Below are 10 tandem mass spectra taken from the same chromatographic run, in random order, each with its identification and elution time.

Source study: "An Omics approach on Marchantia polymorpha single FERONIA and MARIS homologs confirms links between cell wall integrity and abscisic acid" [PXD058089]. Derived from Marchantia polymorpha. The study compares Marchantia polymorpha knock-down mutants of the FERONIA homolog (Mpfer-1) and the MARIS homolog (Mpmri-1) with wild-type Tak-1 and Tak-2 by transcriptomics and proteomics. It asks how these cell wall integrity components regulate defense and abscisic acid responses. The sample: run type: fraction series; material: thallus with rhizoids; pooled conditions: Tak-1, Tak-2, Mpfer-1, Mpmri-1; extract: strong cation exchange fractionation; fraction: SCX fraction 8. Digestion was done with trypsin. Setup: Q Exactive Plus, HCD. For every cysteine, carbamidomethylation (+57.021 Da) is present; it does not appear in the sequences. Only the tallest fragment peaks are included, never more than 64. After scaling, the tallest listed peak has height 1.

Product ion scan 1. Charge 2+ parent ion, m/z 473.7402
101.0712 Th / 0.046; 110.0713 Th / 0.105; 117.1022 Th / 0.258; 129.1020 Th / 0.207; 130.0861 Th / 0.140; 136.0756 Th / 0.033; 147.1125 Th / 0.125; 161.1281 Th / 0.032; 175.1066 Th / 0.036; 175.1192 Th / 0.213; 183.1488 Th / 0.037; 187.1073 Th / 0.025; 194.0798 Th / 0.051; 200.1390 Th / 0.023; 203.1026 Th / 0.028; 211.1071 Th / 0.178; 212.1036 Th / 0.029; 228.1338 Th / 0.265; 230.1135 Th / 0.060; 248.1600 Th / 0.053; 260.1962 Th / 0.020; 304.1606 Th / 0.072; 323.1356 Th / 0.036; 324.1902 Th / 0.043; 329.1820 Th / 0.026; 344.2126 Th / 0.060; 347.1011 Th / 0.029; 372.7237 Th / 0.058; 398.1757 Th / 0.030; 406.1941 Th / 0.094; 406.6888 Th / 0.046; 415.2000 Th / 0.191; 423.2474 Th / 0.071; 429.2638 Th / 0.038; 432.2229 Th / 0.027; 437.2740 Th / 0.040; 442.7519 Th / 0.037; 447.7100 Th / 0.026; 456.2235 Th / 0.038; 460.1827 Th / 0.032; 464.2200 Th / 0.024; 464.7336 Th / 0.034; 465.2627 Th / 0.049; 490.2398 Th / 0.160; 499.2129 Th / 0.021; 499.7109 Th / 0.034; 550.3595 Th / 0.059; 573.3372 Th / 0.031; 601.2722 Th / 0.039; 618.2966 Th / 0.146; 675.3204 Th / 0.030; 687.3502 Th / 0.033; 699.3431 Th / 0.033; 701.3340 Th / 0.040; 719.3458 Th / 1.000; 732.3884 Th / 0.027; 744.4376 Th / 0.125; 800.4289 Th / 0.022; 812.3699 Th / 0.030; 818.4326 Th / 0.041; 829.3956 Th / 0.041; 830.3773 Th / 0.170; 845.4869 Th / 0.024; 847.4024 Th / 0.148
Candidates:
#1 VQTQWER (high, 99%)
Annotated peaks:
101.0712 → immonium Q
175.1192 → y1
200.1390 → a2
211.1071 → b2-NH3
212.1036 → int(QT-H2O)
228.1338 → b2
230.1135 → int(QT)
304.1606 → y2
329.1820 → b3
415.2000 → y6-H2O++
464.7336 → precursor-H2O++
490.2398 → y3
601.2722 → y4-NH3
618.2966 → y4
701.3340 → y5-H2O
719.3458 → y5
829.3956 → y6-H2O
830.3773 → y6-NH3
847.4024 → y6
Recorded at 28.9 min

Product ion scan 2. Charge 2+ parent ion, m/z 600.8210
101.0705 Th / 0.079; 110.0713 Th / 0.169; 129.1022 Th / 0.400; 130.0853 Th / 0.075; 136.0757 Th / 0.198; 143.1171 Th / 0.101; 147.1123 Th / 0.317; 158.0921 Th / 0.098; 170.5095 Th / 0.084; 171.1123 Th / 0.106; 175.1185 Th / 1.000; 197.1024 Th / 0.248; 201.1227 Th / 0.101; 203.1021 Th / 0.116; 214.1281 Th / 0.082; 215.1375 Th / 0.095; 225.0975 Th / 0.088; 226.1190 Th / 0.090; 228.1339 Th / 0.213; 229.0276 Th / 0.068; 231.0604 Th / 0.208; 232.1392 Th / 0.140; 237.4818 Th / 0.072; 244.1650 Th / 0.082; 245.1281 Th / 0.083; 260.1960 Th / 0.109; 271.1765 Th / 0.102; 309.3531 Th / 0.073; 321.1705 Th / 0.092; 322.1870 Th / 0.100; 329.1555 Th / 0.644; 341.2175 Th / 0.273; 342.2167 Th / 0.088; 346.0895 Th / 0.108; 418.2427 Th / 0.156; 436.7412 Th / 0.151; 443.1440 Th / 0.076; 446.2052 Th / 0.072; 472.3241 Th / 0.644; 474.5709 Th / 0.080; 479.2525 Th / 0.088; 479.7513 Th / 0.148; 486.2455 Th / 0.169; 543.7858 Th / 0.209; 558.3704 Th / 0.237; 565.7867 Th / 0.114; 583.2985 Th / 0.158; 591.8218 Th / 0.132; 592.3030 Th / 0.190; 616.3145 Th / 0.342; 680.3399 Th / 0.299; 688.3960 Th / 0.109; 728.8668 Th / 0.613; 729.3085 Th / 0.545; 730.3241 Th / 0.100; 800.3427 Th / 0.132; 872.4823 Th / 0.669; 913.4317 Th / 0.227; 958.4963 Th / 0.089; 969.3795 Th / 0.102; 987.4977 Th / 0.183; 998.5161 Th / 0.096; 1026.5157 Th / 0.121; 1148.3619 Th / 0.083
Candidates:
#1 GRDPSTDALLR (high, 99%)
Annotated peaks:
158.0921 → y1-NH3
175.1185 → y1
197.1024 → b2-NH3
214.1281 → b2
271.1765 → y2-NH3
329.1555 → b3
436.7412 → y8++
472.3241 → y4
591.8218 → precursor-H2O++
592.3030 → precursor-NH3++
688.3960 → y6
729.3085 → b7
800.3427 → b8
872.4823 → y8
913.4317 → b9
987.4977 → y9
998.5161 → a10
1026.5157 → b10
Recorded at 37.5 min

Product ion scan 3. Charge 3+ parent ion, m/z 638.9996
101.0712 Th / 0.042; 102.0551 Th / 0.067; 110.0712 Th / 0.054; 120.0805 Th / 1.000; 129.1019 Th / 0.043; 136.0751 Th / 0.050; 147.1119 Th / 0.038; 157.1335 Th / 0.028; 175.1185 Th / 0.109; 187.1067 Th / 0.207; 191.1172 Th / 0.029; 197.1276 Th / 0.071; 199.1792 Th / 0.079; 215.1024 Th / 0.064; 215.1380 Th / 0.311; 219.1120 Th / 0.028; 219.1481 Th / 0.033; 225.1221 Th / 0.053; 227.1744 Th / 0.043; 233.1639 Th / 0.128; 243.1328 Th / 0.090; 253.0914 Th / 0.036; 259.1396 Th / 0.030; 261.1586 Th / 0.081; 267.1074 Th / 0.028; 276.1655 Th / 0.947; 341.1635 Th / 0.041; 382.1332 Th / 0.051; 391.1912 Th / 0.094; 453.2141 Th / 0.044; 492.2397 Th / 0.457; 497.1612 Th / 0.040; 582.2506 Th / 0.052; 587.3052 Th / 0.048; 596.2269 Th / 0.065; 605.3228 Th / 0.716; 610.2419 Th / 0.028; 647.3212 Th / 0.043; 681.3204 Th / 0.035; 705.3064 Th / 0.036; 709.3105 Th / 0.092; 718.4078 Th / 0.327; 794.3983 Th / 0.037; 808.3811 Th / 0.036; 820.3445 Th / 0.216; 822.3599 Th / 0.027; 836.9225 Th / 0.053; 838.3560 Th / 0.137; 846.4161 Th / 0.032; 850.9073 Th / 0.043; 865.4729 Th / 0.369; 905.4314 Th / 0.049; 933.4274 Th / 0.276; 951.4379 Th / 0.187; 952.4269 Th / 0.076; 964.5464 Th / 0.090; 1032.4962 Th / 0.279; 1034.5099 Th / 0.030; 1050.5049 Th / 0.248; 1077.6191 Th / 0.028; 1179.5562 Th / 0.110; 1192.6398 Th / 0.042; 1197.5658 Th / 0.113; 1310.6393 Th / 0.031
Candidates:
#1 ELVDEHDIVFLLTDTR (high, 99%)
Annotated peaks:
102.0551 → a1
110.0712 → immonium H
120.0805 → immonium F
175.1185 → y1
187.1067 → int(VD-CO)
199.1792 → int(LL-CO)
215.1024 → int(VD)
215.1380 → a2
225.1221 → b2-H2O
227.1744 → int(LL)
233.1639 → int(FL-CO)
243.1328 → b2
253.0914 → int(HD)
259.1396 → y2-NH3
261.1586 → int(FL)
267.1074 → int(EH)
276.1655 → y2
382.1332 → int(DEH)
391.1912 → y3
492.2397 → y4
497.1612 → int(DEHD)
587.3052 → y5-H2O
605.3228 → y5
705.3064 → b6-H2O
718.4078 → y6
820.3445 → b7-H2O
836.9225 → y14++
838.3560 → b7
865.4729 → y7
933.4274 → b8-H2O
951.4379 → b8
964.5464 → y8
1032.4962 → b9-H2O
1050.5049 → b9
1077.6191 → y9
1179.5562 → b10-H2O
1192.6398 → y10
1197.5658 → b10
1310.6393 → b11
Recorded at 92.7 min

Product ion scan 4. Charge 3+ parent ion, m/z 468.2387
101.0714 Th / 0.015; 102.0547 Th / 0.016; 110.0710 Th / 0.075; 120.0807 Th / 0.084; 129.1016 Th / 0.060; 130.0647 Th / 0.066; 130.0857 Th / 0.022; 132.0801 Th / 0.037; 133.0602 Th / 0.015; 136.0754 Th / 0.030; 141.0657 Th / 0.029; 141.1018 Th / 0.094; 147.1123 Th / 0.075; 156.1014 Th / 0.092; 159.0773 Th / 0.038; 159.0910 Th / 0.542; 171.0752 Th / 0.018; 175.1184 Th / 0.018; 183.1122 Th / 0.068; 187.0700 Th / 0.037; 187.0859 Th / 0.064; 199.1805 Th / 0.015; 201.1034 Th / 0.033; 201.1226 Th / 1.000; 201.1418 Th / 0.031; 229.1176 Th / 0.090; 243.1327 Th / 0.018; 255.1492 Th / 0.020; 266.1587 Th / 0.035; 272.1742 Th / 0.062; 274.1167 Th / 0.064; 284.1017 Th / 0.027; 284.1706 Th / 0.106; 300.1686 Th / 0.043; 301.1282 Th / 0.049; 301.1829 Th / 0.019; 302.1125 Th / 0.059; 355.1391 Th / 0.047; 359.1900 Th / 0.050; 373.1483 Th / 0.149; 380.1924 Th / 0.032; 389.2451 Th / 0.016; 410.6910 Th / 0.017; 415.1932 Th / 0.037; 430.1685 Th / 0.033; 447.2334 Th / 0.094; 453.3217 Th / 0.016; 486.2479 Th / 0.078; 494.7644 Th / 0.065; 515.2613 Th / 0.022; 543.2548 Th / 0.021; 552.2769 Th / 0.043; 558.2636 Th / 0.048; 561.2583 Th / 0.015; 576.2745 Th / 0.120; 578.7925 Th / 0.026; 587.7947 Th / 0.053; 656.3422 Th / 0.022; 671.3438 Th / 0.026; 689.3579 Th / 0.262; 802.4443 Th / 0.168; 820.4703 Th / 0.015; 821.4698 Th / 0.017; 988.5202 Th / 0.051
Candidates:
#1 DIADWLLEYHK (high, 99%)
Annotated peaks:
102.0547 → immonium E
110.0710 → immonium H
129.1016 → y1-H2O
130.0857 → y1-NH3
136.0754 → immonium Y
147.1123 → y1
159.0773 → int(AD-CO)
159.0910 → immonium W
187.0700 → int(AD)
201.1226 → a2
229.1176 → b2
243.1327 → int(LE)
266.1587 → y2-H2O
272.1742 → int(WL-CO)
274.1167 → int(DW-CO)
284.1706 → y2
300.1686 → int(WL)
301.1282 → int(YH)
302.1125 → int(DW)
373.1483 → int(ADW)
415.1932 → int(DWL)
430.1685 → int(EYH)
447.2334 → y3
486.2479 → y7-NH3++
494.7644 → y7++
543.2548 → int(LEYH)
552.2769 → y8++
558.2636 → y4-H2O
576.2745 → y4
578.7925 → y9-H2O++
587.7947 → y9++
671.3438 → y5-H2O
689.3579 → y5
802.4443 → y6
988.5202 → y7
Recorded at 87.4 min

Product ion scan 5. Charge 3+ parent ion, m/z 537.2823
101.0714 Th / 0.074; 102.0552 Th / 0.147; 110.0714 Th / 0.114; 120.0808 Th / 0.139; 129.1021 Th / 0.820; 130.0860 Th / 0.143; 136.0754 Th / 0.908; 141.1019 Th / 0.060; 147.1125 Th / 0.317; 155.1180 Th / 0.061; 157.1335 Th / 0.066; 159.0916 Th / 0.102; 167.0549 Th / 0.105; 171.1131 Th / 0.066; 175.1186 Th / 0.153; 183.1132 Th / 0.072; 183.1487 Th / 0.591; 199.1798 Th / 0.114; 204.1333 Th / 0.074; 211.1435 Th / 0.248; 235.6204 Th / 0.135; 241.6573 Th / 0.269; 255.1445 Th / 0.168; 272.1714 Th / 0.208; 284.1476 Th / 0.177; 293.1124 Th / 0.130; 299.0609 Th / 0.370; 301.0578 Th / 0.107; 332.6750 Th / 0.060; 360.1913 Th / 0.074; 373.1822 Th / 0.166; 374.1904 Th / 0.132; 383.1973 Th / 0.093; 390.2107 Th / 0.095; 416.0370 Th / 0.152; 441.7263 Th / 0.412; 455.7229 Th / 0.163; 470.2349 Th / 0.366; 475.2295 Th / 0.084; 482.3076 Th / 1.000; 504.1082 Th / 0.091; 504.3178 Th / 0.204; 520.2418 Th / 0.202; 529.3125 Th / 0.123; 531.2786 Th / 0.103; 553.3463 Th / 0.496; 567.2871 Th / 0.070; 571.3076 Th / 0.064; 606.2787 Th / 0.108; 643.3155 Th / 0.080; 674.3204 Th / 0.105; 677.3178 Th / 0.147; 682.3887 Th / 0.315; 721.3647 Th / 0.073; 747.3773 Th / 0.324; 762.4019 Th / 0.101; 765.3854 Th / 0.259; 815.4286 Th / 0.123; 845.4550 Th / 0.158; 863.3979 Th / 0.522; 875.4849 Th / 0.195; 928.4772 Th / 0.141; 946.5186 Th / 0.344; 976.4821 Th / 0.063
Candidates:
#1 SREPPPTYEAPLPR (high, 99%)
Annotated peaks:
102.0552 → immonium E
136.0754 → immonium Y
175.1186 → y1
183.1487 → int(PL-CO)
211.1435 → int(PL)
235.6204 → b4++
241.6573 → y4++
255.1445 → y2-NH3
272.1714 → y2
284.1476 → b5++
293.1124 → int(YE)
332.6750 → b6++
373.1822 → b3
374.1904 → b7-H2O++
383.1973 → b7++
455.7229 → b8-H2O++
470.2349 → b4
482.3076 → y4
520.2418 → b9-H2O++
531.2786 → precursor-H2O+++
553.3463 → y5
567.2871 → b5
682.3887 → y6
747.3773 → b7-H2O
765.3854 → b7
845.4550 → y7
Recorded at 48.4 min

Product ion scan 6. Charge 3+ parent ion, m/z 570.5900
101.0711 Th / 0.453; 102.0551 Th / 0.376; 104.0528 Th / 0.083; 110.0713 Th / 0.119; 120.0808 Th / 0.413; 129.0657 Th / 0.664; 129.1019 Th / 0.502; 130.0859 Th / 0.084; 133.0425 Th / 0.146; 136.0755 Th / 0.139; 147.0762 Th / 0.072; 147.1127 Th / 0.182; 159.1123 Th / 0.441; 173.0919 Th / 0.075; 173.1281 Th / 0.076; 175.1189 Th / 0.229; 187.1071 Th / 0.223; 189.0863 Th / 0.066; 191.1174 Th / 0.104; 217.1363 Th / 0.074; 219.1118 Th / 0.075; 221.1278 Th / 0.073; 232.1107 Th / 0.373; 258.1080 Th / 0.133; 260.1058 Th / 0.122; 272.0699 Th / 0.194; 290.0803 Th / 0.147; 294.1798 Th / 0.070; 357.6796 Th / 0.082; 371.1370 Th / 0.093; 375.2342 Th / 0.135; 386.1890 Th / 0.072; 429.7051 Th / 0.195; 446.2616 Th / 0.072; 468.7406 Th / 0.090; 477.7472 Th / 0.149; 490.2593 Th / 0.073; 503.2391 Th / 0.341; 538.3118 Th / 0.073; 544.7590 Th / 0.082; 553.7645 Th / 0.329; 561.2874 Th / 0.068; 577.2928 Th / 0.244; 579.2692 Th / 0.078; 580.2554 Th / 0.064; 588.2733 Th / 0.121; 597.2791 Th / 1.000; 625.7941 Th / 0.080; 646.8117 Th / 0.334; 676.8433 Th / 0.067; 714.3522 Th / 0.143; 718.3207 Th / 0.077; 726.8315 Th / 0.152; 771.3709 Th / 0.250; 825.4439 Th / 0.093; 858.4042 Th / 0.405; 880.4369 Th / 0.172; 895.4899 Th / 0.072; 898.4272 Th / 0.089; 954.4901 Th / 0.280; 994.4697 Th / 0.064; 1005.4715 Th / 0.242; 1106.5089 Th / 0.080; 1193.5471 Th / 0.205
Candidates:
#1 GAECVSTFSGHSDTVR (high, 99%)
Annotated peaks:
101.0711 → a2
102.0551 → immonium E
110.0713 → immonium H
120.0808 → immonium F
129.0657 → b2
133.0425 → immonium C(cam)
159.1123 → int(VS-CO)
175.1189 → y1
187.1071 → int(VS)
189.0863 → int(ST)
232.1107 → int(CV-CO)
258.1080 → b3
260.1058 → int(CV)
272.0699 → int(EC-H2O)
290.0803 → int(EC)
357.6796 → y6++
375.2342 → y3
386.1890 → y7++
429.7051 → y8++
490.2593 → y4
503.2391 → y9++
544.7590 → y10-H2O++
553.7645 → y10++
577.2928 → y5
588.2733 → y11-H2O++
597.2791 → y11++
646.8117 → y12++
714.3522 → y6
718.3207 → y13-NH3++
726.8315 → y13++
771.3709 → y7
858.4042 → y8
1005.4715 → y9
1106.5089 → y10
1193.5471 → y11
Recorded at 39.2 min

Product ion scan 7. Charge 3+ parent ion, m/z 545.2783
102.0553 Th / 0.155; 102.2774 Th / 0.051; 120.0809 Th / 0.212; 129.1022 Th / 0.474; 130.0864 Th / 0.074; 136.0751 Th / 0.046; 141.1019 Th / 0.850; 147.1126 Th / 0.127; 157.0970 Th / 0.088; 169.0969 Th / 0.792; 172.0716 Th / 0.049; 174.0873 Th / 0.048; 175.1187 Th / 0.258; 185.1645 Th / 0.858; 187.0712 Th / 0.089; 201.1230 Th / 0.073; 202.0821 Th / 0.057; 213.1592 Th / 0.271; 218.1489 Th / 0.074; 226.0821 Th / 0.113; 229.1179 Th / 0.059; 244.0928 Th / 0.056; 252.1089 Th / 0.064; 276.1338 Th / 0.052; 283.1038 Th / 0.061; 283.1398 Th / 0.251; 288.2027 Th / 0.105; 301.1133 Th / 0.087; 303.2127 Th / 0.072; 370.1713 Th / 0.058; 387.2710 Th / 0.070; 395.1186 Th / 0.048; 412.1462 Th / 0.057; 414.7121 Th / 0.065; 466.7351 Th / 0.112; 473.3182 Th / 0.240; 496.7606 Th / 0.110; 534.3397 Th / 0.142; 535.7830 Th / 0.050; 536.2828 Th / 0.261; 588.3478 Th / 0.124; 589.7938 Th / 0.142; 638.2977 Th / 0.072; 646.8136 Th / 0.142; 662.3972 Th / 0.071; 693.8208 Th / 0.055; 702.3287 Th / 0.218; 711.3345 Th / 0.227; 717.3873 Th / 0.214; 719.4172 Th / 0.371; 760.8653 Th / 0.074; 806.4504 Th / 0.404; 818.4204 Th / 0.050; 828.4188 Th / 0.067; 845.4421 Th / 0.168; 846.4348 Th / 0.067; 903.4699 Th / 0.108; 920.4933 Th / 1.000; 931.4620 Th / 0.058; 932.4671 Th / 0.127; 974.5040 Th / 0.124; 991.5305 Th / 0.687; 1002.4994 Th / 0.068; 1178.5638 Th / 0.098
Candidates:
#1 LVENGEFQEDGIRK (high, 99%)
Annotated peaks:
102.0553 → immonium E
120.0809 → immonium F
129.1022 → y1-H2O
130.0864 → y1-NH3
147.1126 → y1
185.1645 → a2
213.1592 → b2
283.1038 → int(ENG-H2O)
301.1133 → int(ENG)
303.2127 → y2
414.7121 → y7-NH3++
473.3182 → y4
496.7606 → y8++
588.3478 → y5
589.7938 → y10++
638.2977 → y11-NH3++
646.8136 → y11++
702.3287 → y12-H2O++
711.3345 → y12++
717.3873 → y6
760.8653 → y13++
828.4188 → y7-NH3
845.4421 → y7
974.5040 → y8-H2O
Recorded at 45.9 min

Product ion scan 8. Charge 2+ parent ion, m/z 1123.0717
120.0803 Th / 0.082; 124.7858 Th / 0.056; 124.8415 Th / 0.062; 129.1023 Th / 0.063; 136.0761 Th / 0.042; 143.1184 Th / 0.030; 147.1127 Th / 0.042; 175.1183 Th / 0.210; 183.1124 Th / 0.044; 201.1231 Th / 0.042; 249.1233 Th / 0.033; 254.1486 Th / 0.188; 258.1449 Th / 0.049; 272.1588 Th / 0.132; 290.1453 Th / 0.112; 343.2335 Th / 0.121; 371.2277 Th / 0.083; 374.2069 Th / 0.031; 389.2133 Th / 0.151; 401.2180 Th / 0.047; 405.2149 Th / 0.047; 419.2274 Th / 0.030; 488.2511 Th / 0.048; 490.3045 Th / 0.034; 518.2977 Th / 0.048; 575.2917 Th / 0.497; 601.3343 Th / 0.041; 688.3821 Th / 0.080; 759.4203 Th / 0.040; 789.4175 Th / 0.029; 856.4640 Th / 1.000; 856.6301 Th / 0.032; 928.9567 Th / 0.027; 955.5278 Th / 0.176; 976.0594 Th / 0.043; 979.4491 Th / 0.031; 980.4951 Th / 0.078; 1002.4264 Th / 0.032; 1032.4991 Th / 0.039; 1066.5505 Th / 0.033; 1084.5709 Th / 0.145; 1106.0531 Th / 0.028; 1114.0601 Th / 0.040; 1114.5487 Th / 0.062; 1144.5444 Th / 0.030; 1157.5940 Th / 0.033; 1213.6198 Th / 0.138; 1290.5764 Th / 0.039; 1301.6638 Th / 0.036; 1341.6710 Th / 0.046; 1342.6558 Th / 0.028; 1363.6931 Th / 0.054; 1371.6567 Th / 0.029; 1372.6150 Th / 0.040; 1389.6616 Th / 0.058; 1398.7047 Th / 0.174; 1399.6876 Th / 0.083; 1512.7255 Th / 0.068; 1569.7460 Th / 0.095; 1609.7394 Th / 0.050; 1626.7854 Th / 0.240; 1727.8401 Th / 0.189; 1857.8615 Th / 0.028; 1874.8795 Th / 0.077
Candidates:
#1 LSAVFTGGNGQEEVPAIWVDR (high, 99%)
Annotated peaks:
120.0803 → immonium F
175.1183 → y1
183.1124 → b2-H2O
201.1231 → b2
249.1233 → int(FT)
254.1486 → b3-H2O
258.1449 → int(SAV)
272.1588 → b3
290.1453 → y2
343.2335 → a4
371.2277 → b4
389.2133 → y3
405.2149 → int(SAVF)
419.2274 → int(AVFT)
490.3045 → a5
518.2977 → b5
575.2917 → y4
601.3343 → b6-H2O
688.3821 → y5
759.4203 → y6
856.4640 → y7
928.9567 → y17-H2O++
955.5278 → y8
1032.4991 → b11
1066.5505 → y9-H2O
1084.5709 → y9
1114.0601 → precursor-H2O++
1114.5487 → precursor-NH3++
1144.5444 → b12-NH3
1213.6198 → y10
1290.5764 → b13
1341.6710 → y11
1371.6567 → b14-H2O
1372.6150 → b14-NH3
1389.6616 → b14
1398.7047 → y12
1512.7255 → y13
1569.7460 → y14
1609.7394 → y15-NH3
1626.7854 → y15
1727.8401 → y16
1857.8615 → y17-NH3
1874.8795 → y17
Recorded at 87.4 min

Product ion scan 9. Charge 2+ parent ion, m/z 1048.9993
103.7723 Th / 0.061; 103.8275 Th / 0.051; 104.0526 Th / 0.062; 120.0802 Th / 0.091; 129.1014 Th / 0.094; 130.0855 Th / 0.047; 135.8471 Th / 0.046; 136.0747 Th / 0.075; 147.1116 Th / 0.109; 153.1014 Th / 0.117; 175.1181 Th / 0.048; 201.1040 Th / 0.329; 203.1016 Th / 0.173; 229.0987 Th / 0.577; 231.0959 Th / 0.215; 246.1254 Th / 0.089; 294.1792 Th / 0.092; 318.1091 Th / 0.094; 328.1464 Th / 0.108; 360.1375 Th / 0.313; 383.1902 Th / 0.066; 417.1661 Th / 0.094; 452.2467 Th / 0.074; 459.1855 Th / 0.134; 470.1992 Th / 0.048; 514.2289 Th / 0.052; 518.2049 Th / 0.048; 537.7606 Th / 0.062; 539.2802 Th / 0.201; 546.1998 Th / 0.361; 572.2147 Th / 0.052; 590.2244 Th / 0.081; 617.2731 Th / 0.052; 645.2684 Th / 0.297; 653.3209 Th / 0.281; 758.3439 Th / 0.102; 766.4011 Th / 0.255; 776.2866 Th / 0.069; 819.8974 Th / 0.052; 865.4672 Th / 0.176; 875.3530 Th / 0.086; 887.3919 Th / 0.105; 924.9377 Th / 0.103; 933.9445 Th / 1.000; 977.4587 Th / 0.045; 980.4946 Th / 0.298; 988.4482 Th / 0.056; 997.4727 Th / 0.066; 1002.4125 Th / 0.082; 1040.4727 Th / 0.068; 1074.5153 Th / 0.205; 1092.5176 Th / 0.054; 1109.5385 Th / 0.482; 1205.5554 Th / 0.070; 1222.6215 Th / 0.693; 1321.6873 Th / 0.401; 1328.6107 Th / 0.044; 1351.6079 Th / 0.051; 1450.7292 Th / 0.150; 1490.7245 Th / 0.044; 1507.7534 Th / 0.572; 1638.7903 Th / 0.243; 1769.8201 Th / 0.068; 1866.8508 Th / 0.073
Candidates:
#1 TEPMMGEVLEDVLNSGTFK (high, 99%)
Annotated peaks:
104.0526 → immonium M
120.0802 → immonium F
129.1014 → y1-H2O
130.0855 → y1-NH3
147.1116 → y1
201.1040 → int(PM-CO)
203.1016 → a2
229.0987 → int(PM)
231.0959 → b2
294.1792 → y2
318.1091 → int(MGE)
328.1464 → b3
360.1375 → int(PMM)
452.2467 → y4
459.1855 → b4
539.2802 → y5
546.1998 → int(PMMGE)
572.2147 → b5-H2O
590.2244 → b5
645.2684 → int(PMMGEV)
653.3209 → y6
766.4011 → y7
776.2866 → b7
819.8974 → y15++
865.4672 → y8
875.3530 → b8
924.9377 → y17-H2O++
933.9445 → y17++
980.4946 → y9
988.4482 → b9
1040.4727 → precursor-NH3++
1092.5176 → y10-NH3
1109.5385 → y10
1222.6215 → y11
1321.6873 → y12
1450.7292 → y13
1490.7245 → y14-NH3
1507.7534 → y14
1638.7903 → y15
1769.8201 → y16
Recorded at 98.2 min

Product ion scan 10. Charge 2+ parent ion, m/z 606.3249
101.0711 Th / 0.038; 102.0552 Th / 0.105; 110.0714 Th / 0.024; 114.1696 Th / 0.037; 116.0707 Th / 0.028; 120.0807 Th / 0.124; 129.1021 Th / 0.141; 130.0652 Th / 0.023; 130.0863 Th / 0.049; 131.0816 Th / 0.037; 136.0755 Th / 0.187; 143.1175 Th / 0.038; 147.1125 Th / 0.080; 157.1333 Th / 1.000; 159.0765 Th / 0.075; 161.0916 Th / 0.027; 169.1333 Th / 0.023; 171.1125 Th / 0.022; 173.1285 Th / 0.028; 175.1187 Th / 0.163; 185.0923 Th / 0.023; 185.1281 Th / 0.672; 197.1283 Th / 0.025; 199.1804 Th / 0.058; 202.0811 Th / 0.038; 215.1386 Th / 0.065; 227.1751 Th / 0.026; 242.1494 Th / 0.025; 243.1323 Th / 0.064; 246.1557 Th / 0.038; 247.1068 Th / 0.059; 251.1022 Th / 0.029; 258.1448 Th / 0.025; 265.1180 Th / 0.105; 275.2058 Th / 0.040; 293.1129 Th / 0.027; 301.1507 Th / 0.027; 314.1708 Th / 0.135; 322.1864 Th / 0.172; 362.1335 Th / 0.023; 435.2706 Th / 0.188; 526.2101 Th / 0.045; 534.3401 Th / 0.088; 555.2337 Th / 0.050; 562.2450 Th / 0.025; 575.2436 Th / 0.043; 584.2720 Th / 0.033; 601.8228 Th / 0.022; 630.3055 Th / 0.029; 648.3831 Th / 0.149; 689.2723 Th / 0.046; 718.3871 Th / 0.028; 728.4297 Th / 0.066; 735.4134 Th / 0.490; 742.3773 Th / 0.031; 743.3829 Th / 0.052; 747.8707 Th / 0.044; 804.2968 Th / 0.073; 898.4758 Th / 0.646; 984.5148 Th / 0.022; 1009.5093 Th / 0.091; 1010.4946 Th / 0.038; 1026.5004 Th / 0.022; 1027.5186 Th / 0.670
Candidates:
#1 ALEYSNVLFR (high, 99%)
Annotated peaks:
102.0552 → immonium E
120.0807 → immonium F
136.0755 → immonium Y
157.1333 → a2
175.1187 → y1
185.1281 → b2
202.0811 → int(SN)
215.1386 → int(LE-CO)
243.1323 → int(LE)
251.1022 → int(YS)
265.1180 → int(EY-CO)
293.1129 → int(EY)
301.1507 → int(SNV)
314.1708 → b3
322.1864 → y2
435.2706 → y3
534.3401 → y4
648.3831 → y5
718.3871 → y6-NH3
735.4134 → y6
898.4758 → y7
1009.5093 → y8-H2O
1010.4946 → y8-NH3
1027.5186 → y8
Recorded at 79.0 min